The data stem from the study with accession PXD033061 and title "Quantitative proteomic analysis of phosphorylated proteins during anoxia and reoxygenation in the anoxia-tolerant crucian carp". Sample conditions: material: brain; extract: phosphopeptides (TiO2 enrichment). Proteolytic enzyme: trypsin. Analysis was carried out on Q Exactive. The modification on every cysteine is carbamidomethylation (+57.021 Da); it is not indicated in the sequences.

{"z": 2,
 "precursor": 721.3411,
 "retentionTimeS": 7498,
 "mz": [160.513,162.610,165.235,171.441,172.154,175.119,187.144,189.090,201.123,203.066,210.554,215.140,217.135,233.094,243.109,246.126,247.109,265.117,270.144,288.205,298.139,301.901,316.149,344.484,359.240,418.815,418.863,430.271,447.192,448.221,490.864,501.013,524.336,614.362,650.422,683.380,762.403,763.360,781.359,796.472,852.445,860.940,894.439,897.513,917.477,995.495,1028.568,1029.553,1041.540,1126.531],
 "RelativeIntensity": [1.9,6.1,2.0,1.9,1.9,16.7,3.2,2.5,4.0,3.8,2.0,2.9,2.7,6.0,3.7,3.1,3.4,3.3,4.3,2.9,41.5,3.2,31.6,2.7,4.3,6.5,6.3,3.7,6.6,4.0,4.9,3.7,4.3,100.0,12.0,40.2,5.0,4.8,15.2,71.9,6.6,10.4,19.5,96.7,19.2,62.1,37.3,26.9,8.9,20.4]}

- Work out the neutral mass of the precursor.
  1440.668 Da, which is the difference m/z − 1.00728 multiplied by 2.

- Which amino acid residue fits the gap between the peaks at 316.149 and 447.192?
  Between the peaks lies a gap of 131.043, matching methionine (M), for which the residue mass is 131.040.

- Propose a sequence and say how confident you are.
  1. DSIMTLS(+79.97)PSAALR, probability 0.99

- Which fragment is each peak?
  {"y1": 175.119, "internal TL-CO": 187.144, "internal SI": 201.123, "b2": 203.066, "internal TL": 215.140, "internal MT": 233.094, "y2": 288.205, "b3-H2O": 298.139, "b3": 316.149, "y3": 359.240, "y4": 430.271, "b4": 447.192, "y6": 614.362, "y7-H3PO4": 683.380, "y7-H2O": 763.360, "y7": 781.359, "y8-H3PO4": 796.472, "y8": 894.439, "y9-H3PO4": 897.513, "y9": 995.495, "y10-H3PO4": 1028.568, "y10": 1126.531}

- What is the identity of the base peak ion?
  The ion y6 accounts for m/z 614.362: the last 6 residues (PSAALR), charge 1+.

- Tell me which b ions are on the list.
  b2, b3 and b4.

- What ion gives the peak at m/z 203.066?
  That's b2 at m/z 203.066, in other words the first 2 residues (DS), charge 1+.